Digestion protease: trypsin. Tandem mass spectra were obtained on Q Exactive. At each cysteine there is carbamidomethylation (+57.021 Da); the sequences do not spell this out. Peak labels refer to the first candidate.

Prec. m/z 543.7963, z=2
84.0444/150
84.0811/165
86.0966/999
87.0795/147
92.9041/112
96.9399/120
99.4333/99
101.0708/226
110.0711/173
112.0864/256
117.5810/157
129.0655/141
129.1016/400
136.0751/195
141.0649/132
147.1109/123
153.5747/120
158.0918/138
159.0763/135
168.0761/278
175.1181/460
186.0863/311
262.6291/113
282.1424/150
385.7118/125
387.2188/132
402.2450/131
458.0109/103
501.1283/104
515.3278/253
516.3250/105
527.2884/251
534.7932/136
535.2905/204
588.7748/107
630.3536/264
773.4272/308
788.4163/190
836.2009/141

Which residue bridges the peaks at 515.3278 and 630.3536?
With a residue mass of 115.0269, aspartate (D) matches the gap of 115.0258.

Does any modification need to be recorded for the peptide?
No, none.

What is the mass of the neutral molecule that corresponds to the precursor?
Evaluating 2 × (m/z − 1.00728) gives 1085.578 Da.

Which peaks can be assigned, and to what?
84.0444 immonium Q-NH3 | 86.0966 immonium L/I | 101.0708 a1 | 112.0864 immonium R-NH3 | 141.0649 int GT-H2O | 158.0918 a2 | 159.0763 int GT | 168.0761 b2-H2O | 175.1181 y1 | 186.0863 b2 | 282.1424 b3-NH3 | 385.7118 y7-H2O^2 | 402.2450 y3 | 515.3278 y4 | 534.7932 precursor-H2O^2 | 630.3536 y5 | 788.4163 y7

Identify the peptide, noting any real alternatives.
1. QGIGTDIVQR - 99%

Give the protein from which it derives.
N-acetyltransferase, GCN5-related (NITMOv2_0305, A0A0K2G712), residues 87 to 96.

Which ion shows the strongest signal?
mz=86.0966; ion=immonium L/I; description=the immonium ion of leucine or isoleucine

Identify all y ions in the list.
y1, y3, y4, y5 and y7.